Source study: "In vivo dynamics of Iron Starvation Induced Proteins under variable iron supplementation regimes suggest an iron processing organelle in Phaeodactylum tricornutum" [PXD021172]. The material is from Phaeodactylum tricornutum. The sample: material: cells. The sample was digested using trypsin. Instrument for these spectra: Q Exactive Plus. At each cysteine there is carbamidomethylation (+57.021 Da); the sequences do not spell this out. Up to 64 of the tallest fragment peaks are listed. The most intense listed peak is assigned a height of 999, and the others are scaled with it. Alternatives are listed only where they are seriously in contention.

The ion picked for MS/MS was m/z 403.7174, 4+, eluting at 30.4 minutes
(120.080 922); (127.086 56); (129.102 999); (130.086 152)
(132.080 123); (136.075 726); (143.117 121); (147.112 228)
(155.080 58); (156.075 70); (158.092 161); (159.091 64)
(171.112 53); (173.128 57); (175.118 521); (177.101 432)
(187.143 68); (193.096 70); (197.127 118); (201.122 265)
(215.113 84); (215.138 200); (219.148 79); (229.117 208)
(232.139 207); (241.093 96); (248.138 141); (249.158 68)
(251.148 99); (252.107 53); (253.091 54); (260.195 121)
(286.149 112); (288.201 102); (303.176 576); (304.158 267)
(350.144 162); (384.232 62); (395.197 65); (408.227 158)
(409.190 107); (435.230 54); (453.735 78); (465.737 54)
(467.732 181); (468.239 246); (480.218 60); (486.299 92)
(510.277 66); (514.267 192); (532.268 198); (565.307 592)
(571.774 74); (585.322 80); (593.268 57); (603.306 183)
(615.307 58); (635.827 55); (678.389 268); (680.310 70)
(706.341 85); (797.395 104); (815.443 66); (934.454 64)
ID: VELKDPDHLYVAGR (0.99)
Monoisotopic mass: 1610.8417 Da | Error: -0.7 ppm | Explained intensity: 47% | Backbone bonds with an ion: 11 of 13
Assignments:
* 136.075 = imm(Y)
* 143.117 = int(VA-CO)
* 158.092 = y1-NH3
* 171.112 = int(VA)
* 175.118 = y1
* 201.122 = a2
* 215.113 = y2-NH3
* 229.117 = b2
* 232.139 = y2
* 251.148 = int(HL)
* 253.091 = int(DH)
* 286.149 = y3-NH3
* 303.176 = y3
* 350.144 = int(PDH)
* 384.232 = y4-H2O
* 408.227 = y7 2+
* 465.737 = y8 2+
* 467.732 = b8 2+
* 514.267 = y9 2+
* 565.307 = y5
* 571.774 = y10 2+
* 585.322 = b5
* 635.827 = y11 2+
* 678.389 = y6
* 797.395 = b7
* 815.443 = y7
* 934.454 = b8